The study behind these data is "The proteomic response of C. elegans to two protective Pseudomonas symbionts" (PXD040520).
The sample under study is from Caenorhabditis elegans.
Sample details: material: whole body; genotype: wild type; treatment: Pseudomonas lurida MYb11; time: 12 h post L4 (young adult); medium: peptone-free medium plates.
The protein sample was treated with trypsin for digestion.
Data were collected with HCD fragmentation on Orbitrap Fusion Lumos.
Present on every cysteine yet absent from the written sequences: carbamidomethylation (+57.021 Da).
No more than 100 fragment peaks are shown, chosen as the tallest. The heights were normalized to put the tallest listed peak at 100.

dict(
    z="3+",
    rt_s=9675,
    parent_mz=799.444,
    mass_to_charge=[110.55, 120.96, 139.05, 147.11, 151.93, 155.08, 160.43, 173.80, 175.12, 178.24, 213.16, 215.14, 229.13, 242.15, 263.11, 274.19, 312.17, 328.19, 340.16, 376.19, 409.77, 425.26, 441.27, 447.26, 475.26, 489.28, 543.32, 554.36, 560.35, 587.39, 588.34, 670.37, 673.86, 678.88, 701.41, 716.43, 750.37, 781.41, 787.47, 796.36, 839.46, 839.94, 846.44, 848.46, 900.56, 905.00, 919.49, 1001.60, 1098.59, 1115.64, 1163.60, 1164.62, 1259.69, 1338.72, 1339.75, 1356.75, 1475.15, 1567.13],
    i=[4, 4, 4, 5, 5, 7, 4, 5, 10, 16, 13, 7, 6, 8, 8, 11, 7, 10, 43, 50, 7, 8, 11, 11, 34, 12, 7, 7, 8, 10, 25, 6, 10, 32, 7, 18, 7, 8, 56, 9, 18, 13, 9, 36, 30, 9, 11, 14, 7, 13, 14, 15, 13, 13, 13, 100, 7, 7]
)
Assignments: y1 175.12, y2 274.19, y5 587.39, y6 716.43, y7 787.47, y8 900.56, y9 1001.60, y10 1115.64, y12 1259.69, y13 1356.75, y13^2 678.88, y17^2 848.46, y18^2 905.00, b2 263.11, b3 376.19, b4 475.26, b5 588.34, b6 701.41, y13-NH3 1339.75, y13-NH3^2 670.37, y17-H2O^2 839.46, y17-NH3^2 839.94, a4 447.26, a5 560.35, int. PG 155.08, int. IV 213.16, int. TL 215.14, int. DIV 328.19, int. PGGQ 340.16, int. DIVI 441.27
Hits:
  FDIVILPGGQPGSNTLAESLLVR [0.99]
Molecular formula: C108H178N28O33
Calculated mass: 2395.3111 Da
Cleavages seen: 15 of 22
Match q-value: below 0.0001
Protein: Glutathione-independent glyoxalase DJR-1.1 (djr-1.1, P90994)
Protein positions: 67-89
Neutral mass: 2395.310 Da
Stretches of unproven order: F1-D2, P7-Q10, G12-S13, S19-L21